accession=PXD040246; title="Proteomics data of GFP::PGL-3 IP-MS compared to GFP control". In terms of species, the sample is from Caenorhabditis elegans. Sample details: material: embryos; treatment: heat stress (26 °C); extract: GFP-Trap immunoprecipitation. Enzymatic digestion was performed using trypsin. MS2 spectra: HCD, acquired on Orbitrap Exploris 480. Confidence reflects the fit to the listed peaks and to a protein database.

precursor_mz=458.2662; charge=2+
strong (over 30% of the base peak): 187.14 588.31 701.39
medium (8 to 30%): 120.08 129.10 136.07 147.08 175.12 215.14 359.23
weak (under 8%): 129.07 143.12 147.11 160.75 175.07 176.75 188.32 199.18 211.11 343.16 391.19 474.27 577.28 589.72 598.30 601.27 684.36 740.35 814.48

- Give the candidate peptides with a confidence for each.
  1) TLLNDLAR [0.99]

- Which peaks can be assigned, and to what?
  175.12  y1
359.23  y3
474.27  y4
588.31  y5
701.39  y6
814.48  y7
215.14  b2
684.36  y6-17
187.14  a2
343.16  LND internal

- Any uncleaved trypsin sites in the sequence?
  No.